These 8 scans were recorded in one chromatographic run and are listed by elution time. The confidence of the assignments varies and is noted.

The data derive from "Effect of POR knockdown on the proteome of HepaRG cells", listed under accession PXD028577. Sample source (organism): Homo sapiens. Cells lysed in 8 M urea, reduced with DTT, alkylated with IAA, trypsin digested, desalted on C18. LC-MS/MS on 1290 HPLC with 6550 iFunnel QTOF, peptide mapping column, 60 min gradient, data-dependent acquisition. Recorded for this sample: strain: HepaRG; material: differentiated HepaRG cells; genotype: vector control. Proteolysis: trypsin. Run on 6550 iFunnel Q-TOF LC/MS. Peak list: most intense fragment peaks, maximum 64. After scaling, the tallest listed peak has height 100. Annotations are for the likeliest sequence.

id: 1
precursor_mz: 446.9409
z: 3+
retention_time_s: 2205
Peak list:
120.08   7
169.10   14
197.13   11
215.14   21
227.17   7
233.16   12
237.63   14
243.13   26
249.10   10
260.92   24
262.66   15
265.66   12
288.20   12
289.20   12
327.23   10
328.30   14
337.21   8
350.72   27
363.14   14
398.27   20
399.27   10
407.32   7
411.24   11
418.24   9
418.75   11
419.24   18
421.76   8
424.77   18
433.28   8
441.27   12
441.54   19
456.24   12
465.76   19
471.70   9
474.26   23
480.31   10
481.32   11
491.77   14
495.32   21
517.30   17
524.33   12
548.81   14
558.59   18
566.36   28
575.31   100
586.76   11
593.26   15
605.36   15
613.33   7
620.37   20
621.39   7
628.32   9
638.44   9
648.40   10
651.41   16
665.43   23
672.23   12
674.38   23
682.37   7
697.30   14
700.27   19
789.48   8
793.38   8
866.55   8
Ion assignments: 288.20 (y2), 474.26 (y4), 237.63 (y4(2+)), 575.31 (y5), 674.38 (y6), 398.27 (b3), 495.32 (b4), 566.36 (b5), 665.43 (b6), 433.28 (b8(2+)), 648.40 (b6-NH3), 424.77 (b8-NH3(2+)), 517.30 (b10-H2O(2+))
Possible peptides: {"(+43.01)-LKLPAVVTADLR": "75%", "LK(+43.01)LPAVVTADLR": "10%"}
These differ only in where the modification sits.

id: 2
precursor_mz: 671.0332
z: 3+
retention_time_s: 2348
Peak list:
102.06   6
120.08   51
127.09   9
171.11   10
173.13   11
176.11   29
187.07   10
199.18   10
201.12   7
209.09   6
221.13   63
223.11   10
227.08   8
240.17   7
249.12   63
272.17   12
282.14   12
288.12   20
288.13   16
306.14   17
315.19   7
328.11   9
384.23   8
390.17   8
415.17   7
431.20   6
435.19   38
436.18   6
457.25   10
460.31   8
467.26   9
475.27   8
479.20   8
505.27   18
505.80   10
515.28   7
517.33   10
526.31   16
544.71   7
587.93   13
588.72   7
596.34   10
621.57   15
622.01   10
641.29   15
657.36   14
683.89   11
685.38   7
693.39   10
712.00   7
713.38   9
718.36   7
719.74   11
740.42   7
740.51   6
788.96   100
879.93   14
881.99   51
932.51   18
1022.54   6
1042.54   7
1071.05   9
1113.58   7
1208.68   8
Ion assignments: 460.31 (y4), 517.33 (y5), 384.23 (y7(2+)), 1208.68 (y11), 683.89 (y13(2+)), 740.42 (y14(2+)), 788.96 (y15(2+)), 881.99 (y17(2+)), 932.51 (y18(2+)), 622.01 (y18(3+)), 249.12 (b2), 306.14 (b3), 435.19 (b4), 596.34 (y11-NH3(2+)), 288.13 (b3-H2O), 221.13 (a2), 187.07 (internal GE), 201.12 (internal IS), 288.12 (internal TGE), 102.06 (imm(E)), 120.08 (imm(F))
Possible peptides: {"FTGEPISAQEALLHGLLSK": "99%"}

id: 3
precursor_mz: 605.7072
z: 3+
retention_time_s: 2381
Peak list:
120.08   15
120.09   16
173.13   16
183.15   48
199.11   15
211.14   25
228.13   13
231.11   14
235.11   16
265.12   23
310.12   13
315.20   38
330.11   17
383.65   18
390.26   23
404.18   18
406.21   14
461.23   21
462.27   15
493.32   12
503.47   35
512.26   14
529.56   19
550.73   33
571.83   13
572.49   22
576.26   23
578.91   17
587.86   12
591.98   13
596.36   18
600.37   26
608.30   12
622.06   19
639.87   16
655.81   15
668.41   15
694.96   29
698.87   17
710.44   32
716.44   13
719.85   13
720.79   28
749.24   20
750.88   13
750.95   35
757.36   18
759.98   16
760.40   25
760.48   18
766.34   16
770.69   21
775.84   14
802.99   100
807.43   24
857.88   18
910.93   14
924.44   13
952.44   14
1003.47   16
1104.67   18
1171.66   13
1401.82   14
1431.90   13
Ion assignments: none
Possible peptides: no confident match

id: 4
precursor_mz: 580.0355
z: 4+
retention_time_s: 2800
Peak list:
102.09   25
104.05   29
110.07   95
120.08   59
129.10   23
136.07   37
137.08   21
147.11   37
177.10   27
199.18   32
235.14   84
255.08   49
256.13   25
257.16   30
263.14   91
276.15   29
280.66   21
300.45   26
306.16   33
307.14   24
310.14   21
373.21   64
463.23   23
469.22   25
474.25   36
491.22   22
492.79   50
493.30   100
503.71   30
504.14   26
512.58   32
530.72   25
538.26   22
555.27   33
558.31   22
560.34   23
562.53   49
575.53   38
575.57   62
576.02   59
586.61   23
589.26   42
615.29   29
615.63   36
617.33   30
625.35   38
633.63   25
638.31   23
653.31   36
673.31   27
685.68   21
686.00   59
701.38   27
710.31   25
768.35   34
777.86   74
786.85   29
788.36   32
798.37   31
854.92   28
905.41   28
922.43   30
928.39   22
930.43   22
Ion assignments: 373.21 (y3), 474.25 (y4), 306.16 (y5(2+)), 586.61 (y15(3+)), 685.68 (y18(3+)), 555.27 (y19(4+)), 263.14 (b2), 617.33 (b6), 922.43 (b16(2+)), 129.10 (y1-H2O), 768.35 (y13-H2O(2+)), 235.14 (a2), 575.53 (parent-H2O(4+)), 256.13 (internal PTG), 463.23 (internal AFPF), 110.07 (imm(H)), 120.08 (imm(F))
Possible peptides: {"VYVPTGFSAFPFELLHTPEK with a calcium ion in place of two protons (+37.947 Da) (unlocalised)": "40%"}

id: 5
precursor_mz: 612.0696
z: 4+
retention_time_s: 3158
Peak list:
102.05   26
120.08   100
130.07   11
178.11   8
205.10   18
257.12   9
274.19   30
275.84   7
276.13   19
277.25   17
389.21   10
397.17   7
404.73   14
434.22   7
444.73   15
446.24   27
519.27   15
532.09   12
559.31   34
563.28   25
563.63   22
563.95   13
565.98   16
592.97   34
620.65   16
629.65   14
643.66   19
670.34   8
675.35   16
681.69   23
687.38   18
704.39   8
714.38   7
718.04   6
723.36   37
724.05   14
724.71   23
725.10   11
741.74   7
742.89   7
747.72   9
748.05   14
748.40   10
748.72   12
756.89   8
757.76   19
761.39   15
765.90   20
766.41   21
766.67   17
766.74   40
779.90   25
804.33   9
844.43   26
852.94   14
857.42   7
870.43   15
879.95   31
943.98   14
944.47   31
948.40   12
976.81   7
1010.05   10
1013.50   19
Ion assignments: 274.19 (y2), 389.21 (y3), 446.24 (y4), 559.31 (y5), 687.38 (y6), 643.66 (y18(3+)), 724.05 (y20(3+)), 747.72 (y21(3+)), 766.74 (y22(3+)), 205.10 (b2), 276.13 (b3), 519.27 (b10(2+)), 704.39 (b14(2+)), 844.43 (b16(2+)), 879.95 (b17(2+)), 943.98 (b18(2+)), 670.34 (y6-NH3), 120.08 (imm(F)), 748.05 (y21(3+) iso1)
Possible peptides: {"FGAQLAHIQALISGIEAQLGDVR and a potassium ion in place of a proton (+37.956 Da), position not fixed by the fragments": "90%"}

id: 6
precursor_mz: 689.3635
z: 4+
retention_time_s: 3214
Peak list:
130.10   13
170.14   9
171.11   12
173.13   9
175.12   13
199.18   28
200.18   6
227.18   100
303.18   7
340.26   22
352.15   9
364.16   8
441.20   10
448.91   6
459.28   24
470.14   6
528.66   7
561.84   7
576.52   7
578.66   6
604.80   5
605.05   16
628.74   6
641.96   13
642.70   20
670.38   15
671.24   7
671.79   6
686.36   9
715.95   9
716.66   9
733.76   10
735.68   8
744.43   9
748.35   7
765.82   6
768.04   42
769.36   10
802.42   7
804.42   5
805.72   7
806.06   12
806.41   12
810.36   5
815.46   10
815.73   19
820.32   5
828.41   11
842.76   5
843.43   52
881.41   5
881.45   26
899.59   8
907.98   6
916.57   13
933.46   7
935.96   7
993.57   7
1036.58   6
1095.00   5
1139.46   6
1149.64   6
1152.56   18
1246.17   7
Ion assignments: none
Possible peptides: unidentified

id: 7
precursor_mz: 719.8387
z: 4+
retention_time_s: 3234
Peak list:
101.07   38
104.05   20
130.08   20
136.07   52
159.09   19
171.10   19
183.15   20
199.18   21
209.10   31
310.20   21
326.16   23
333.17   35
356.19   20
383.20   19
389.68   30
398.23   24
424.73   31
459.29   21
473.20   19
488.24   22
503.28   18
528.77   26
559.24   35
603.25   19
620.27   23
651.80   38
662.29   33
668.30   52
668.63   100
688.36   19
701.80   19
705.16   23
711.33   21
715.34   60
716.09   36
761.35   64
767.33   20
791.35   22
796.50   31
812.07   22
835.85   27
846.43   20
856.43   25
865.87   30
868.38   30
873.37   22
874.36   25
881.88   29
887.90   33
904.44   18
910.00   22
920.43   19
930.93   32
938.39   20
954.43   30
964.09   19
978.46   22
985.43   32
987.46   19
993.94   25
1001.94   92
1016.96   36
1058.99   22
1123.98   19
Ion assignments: 503.28 (y4), 688.36 (y6), 701.80 (y12(2+)), 767.33 (y13(2+)), 887.90 (y15(2+)), 1001.94 (y17(2+)), 761.35 (b6), 130.08 (y1-NH3), 101.07 (a1), 104.05 (imm(M)), 136.07 (imm(Y)), 159.09 (imm(W))
Possible peptides: {"QEFGWLIPMQLMSYPLSEGQLDQK + a potassium ion in place of a proton (+37.956 Da) (site open)": "40%"}

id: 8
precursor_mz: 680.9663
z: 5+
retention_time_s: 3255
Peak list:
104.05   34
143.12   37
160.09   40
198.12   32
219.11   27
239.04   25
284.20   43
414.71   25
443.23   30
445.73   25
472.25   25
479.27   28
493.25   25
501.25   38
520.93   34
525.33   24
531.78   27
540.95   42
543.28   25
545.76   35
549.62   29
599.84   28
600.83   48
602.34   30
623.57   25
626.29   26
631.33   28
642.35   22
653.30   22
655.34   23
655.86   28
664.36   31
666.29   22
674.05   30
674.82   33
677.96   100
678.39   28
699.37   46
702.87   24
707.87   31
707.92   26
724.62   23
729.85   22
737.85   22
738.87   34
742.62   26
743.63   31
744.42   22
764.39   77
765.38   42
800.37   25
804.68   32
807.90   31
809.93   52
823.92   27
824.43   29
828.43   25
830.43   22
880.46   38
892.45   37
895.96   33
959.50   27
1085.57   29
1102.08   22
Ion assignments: 642.35 (y6), 828.43 (y7), 414.71 (y7(2+)), 1085.57 (y10), 543.28 (y10(2+)), 599.84 (y11(2+)), 764.39 (y14(2+)), 284.20 (b3), 525.33 (b5), 823.92 (b14(2+)), 549.62 (b14(3+)), 880.46 (b15(2+)), 655.34 (y12-NH3(2+)), 830.43 (b8-H2O), 143.12 (a2), 501.25 (internal C(+57.02)LLN)
Possible peptides: {"GLLIQDAHFHQLLC(+57.02)LLNSQIASVWHGTLSK selected as M+1": "70%"}